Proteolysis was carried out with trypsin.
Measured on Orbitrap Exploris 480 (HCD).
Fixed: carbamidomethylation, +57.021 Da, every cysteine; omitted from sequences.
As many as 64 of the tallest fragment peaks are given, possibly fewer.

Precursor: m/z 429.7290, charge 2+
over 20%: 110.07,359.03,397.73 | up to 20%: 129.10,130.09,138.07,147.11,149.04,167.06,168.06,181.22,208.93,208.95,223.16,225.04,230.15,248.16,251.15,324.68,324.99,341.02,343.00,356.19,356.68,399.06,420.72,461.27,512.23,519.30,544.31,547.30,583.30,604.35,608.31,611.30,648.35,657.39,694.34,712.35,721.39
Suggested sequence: HLM(ox)GGVTK
Assignment confidence: near certain, 99%
PTMs: oxidation on M3
Monoisotopic mass: 857.4429 Da
Cleavages seen: 6 of 7
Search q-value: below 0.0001
Protein match: Small ribosomal subunit protein bS16 (rpsP, A0AB37MEI3)
Location: 84-91
Measured neutral mass: 857.443 Da
Residues whose order the peaks leave open: none
Ion assignments: immonium H 110.07; y1-H2O 129.10; y1-NH3 130.09; y1 147.11; a2 223.16; y2-H2O 230.15; y2 248.16; b2 251.15; b7 2+ 356.68; precursor-CH4SO 2+ 397.73; precursor-H2O 2+ 420.72; y5 461.27; b5 512.23; y6-CH4SO 544.31; b6-CH4SO 547.30; a6 583.30; y6 608.31; b6 611.30; b7-CH4SO 648.35; y7-CH4SO 657.39; b7-H2O 694.34; b7 712.35; y7 721.39